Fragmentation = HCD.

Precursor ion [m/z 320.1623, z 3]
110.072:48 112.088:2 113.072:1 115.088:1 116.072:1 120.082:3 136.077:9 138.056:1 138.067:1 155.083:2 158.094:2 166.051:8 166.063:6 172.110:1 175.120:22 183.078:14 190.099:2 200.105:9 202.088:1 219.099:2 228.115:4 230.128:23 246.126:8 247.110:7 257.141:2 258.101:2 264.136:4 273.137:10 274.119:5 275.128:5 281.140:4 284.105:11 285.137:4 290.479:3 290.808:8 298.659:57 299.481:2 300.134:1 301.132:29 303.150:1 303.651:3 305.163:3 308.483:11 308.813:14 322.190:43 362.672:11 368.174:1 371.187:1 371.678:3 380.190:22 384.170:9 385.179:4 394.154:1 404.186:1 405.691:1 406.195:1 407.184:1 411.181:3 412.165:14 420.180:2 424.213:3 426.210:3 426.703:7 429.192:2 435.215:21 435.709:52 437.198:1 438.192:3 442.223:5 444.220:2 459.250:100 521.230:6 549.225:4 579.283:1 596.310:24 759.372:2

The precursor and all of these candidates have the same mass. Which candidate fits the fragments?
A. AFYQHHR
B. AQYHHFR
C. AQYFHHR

Answer: B
Matched b and y ion counts: 2 for A, 10 for B and 7 for C.

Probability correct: 99%
Fragment assignments: 110.072 imm H, 112.088 imm R-NH3, 120.082 imm F, 136.077 imm Y, 158.094 y1-NH3, 172.110 a2, 175.120 y1, 183.078 b2-NH3, 200.105 b2, 230.128 y3 2+, 257.141 internal-HF-CO, 273.137 internal-YH-CO, 275.128 internal-HH, 285.137 internal-HF, 298.659 y4 2+, 301.132 internal-YH, 305.163 y2-NH3, 322.190 y2, 371.678 y5-NH3 2+, 380.190 y5 2+, 384.170 b6-NH3 2+, 429.192 internal-QYH, 435.709 y6-NH3 2+, 438.192 internal-YHH, 442.223 y3-NH3, 444.220 y6 2+, 459.250 y3, 579.283 y4-NH3, 596.310 y4, 759.372 y5